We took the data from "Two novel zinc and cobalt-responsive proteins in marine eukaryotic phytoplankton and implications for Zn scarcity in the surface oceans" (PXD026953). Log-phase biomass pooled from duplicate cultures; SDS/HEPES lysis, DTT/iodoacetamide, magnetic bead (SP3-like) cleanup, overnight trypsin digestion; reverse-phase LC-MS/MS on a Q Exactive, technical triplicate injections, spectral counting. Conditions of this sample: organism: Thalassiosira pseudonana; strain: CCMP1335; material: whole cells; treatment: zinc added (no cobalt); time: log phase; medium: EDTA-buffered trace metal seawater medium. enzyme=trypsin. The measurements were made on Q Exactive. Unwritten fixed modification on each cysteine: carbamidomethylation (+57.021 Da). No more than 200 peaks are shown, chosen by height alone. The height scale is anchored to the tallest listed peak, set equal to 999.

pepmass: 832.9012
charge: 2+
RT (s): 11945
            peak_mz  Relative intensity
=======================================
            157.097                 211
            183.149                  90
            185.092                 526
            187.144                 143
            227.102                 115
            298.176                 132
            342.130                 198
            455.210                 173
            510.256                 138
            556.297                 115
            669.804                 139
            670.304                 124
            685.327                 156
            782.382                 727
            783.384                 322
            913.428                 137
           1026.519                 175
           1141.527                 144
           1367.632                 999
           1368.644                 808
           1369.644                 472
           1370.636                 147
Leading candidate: SPLPEDLMPEFSFR 99%
Modifications: none; Precursor error: -2.2 ppm; Share of listed intensity explained: 87%; Bonds covered: 8 of 13; Protein match: Chitin-binding type-1 domain-containing protein (THAPS_12594, B5YLV4); Position in protein: 727-740; Precursor neutral mass: 1663.788 Da
What each peak is:
1367.632 y11
1368.644 y11+i
782.382 y6
185.092 b2
1369.644 y11+2i
783.384 y6+i
157.097 a2
342.130 PED internal
1026.519 y8
685.327 y5
1370.636 y11+3i
1141.527 y9
913.428 y7
298.176 b3
556.297 y4
227.102 PE internal